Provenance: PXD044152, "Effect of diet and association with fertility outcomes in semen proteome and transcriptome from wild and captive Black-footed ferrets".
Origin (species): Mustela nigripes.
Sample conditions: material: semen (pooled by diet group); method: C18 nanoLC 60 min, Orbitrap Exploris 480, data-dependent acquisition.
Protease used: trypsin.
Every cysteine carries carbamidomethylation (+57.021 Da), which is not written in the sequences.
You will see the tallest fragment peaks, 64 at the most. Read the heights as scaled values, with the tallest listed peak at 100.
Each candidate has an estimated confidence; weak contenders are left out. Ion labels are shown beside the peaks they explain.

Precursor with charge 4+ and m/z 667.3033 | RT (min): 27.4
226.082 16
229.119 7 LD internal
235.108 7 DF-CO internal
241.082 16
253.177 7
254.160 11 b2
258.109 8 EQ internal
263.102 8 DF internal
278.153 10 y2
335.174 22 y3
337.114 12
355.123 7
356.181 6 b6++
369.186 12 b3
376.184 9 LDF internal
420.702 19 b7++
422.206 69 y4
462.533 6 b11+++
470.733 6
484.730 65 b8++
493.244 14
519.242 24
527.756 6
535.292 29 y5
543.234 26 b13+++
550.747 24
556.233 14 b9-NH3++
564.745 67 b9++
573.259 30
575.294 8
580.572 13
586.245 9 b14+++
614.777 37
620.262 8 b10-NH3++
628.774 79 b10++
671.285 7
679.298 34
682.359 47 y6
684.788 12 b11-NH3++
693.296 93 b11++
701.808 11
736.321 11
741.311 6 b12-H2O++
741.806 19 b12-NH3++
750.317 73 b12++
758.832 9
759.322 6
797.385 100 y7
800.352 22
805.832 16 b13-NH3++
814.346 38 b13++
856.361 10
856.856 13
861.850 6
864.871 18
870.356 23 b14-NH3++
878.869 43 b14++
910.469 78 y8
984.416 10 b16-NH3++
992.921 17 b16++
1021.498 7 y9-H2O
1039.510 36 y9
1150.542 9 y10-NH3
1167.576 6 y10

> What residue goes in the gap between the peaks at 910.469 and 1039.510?
The gap amounts to 129.041; the matching residue is glutamate (E) at residue mass 129.043.

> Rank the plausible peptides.
RPDRGEEQCQENQELDFISGMK - 99%

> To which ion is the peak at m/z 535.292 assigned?
The signal at m/z 535.292 corresponds to y5, namely the last 5 residues (ISGMK), charge 1+.

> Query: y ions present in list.
y2, y3, y4, y5, y6, y7, y8, y9 and y10.

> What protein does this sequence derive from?
A-kinase anchor protein 4 (AKAP4, A0A8U0MUB6, Mustela putorius), residues 660 to 681.

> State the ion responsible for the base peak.
m/z 797.385 corresponds to y7, i.e. the last 7 residues (DFISGMK), charge 1+.